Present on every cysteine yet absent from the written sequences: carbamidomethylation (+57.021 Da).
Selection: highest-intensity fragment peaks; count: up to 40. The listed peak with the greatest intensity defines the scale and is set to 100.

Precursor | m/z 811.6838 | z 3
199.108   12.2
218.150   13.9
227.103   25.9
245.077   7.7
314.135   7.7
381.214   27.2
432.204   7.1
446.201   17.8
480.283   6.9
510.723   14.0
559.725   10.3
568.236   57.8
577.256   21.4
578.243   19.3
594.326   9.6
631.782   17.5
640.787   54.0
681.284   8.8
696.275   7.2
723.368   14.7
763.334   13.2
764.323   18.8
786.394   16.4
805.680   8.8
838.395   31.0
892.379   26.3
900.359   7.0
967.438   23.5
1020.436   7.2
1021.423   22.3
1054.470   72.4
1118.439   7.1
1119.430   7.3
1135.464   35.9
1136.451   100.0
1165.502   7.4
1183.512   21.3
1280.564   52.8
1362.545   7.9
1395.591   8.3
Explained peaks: 1136.451 b9-NH3; 1054.470 y9; 568.236 b9-H2O^2; 640.787 y11^2; 1280.564 y11; 1135.464 b9-H2O; 838.395 y7; 381.214 y3; 892.379 b7-NH3; 227.103 int PE; 967.438 y8; 1021.423 b8-NH3; 577.256 b5-H2O; 1183.512 y10; 578.243 b5-NH3; 764.323 b6-NH3; 446.201 b7-H2O^2; 631.782 y11-H2O^2; 723.368 y6; 510.723 b8-H2O^2; 218.150 y2; 763.334 b6-H2O; 199.108 int PT; 594.326 y5; 805.680 precursor-H2O^3; 681.284 b11-H2O^2; 1395.591 y12; 1362.545 b11-NH3; 314.135 int PES; 245.077 int ED; 1165.502 y10-H2O; 1020.436 b8-H2O; 480.283 y4
Candidate: QPTMHWQEDPESEDENVYAK [99%]
Mods: none; Mass error: +2.8 ppm; Explained intensity: 93%; Cleavages seen: 11 of 19; Protein match: NADH dehydrogenase [ubiquinone] 1 beta subcomplex subunit 11, mitochondrial (NDUFB11, Q6DQX6); Position in protein: 48-67; Observed mass: 2432.030 Da; Residues whose order the peaks leave open: Q1-E8, A19-K20

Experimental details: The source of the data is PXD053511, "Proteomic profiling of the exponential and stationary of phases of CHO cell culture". In terms of species, the sample is from Cricetulus griseus. Experimental condition: strain: CHO-K1GS (non-antibody producing); material: cell pellet; medium: CD FortiCHO with 4 mM L-glutamine; treatment: cycloheximide before harvest; dose: 100 µg/ml for 5 min; time: 96 h (exponential phase). The proteins underwent trypsin digestion. Instrument = Orbitrap Eclipse; fragmentation = HCD.